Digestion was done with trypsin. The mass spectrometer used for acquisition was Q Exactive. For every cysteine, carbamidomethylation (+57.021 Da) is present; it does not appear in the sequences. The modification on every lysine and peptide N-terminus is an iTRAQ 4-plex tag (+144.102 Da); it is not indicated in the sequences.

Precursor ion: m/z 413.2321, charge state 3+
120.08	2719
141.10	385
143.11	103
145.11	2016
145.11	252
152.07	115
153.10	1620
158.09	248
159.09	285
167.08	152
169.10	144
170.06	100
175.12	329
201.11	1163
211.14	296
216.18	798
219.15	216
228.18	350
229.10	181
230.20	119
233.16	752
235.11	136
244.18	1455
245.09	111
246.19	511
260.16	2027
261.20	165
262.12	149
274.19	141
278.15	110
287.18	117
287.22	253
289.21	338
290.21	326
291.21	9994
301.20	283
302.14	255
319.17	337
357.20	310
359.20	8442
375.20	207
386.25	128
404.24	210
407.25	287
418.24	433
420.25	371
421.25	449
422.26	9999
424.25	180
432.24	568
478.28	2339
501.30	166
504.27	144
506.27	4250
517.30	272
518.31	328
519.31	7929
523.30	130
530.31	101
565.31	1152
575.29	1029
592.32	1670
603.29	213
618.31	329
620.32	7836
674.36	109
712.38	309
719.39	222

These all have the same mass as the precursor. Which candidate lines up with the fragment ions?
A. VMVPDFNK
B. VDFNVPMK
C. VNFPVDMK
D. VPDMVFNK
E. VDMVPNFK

B, namely VDFNVPMK. Matched b and y ion counts: 3 for A, 9 for B, 3 for C, 2 for D and 3 for E.

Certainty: 0.99
Annotated peaks:
120.08	imm. F
145.11	cleaved tag
201.11	int PM-CO
216.18	a_1+
229.10	int PM
244.18	b_1+
260.16	y_3++
262.12	int FN
274.19	y_1-NH3+
291.21	y_1+
359.20	b_2+
404.24	y_2-H2O+
422.26	y_2+
478.28	a_3+
501.30	y_3-H2O+
506.27	b_3+
519.31	y_3+
592.32	a_4+
603.29	b_4-NH3+
620.32	b_4+
719.39	b_5+